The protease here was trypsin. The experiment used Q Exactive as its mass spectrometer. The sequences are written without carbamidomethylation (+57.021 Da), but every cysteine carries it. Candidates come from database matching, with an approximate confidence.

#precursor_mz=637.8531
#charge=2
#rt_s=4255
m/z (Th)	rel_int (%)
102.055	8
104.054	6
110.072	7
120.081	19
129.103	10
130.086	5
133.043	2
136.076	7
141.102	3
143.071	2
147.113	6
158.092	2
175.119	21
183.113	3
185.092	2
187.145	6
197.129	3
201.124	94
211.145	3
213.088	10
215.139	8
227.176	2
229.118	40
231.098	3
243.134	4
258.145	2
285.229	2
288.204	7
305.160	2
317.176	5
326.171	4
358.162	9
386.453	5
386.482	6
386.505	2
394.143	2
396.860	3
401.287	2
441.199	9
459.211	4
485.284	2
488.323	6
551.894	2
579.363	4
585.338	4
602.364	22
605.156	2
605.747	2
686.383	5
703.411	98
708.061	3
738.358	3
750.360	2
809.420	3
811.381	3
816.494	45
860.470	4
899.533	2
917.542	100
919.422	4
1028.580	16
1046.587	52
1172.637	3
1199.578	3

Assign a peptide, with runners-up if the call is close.
DLETLTNSLLR
Estimated probability: 0.99
Close rivals: -

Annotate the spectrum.
- 102.055: Imm-E
- 158.092: y1-NH3
- 175.119: y1
- 187.145: int. TL-CO
- 197.129: int. TL-H2O
- 201.124: a2
- 213.088: int. ET-H2O
- 215.139: int. TL
- 227.176: int. LL
- 229.118: b2
- 231.098: int. ET
- 243.134: int. LE
- 288.204: y2
- 358.162: b3
- 401.287: y3
- 441.199: b4-H2O
- 459.211: b4
- 488.323: y4
- 585.338: y5-NH3
- 602.364: y5
- 686.383: y6-NH3
- 703.411: y6
- 816.494: y7
- 899.533: y8-H2O
- 917.542: y8
- 1028.580: y9-H2O
- 1046.587: y9

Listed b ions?
b2, b3 and b4.